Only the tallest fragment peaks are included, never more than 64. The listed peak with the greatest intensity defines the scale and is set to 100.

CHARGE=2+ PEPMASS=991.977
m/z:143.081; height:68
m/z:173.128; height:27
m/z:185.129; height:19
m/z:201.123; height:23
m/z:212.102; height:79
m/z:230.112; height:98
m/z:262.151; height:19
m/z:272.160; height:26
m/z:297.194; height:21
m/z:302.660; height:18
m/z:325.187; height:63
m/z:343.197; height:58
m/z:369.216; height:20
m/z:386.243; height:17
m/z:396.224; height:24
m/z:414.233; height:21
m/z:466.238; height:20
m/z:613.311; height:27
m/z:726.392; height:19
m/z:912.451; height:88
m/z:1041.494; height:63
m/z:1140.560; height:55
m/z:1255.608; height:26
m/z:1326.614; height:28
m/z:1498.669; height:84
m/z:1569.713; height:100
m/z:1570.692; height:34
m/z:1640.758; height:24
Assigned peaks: y2 +SR 262.151, y4 +GF 466.238, y5 +F 613.311, y6 +L 726.392, y8 +GE 912.451, y9 +E 1041.494, y10 +V 1140.560, y11 +D 1255.608, y12 +A 1326.614, y14 +GD 1498.669, y15 +A 1569.713, y16 +A 1640.758, b2 +AA 143.081, b3 +S 230.112, b4 +L 343.197, b5 +A 414.233, b3-18 212.102, b4-18 325.187, b5-18 396.224, int(SL-28) 173.128, int(LA) 185.129, int(SL) 201.123, int(ASL) 272.160
Possible peptides:
- AASLAAGDADVEGELFGFSR: very strong
Modified residues: none; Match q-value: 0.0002; Neutral mass: 1981.939 Da; Residues whose order the peaks leave open: G7-D8, G13-E14, G17-F18, S19-R20

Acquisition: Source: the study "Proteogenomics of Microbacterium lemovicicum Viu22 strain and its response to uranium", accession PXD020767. Organism(s): Microbacterium sp. LEw-1055. Recorded for this sample: strain: Viu22. Protein cleavage by trypsin. These spectra were measured on Q Exactive HF.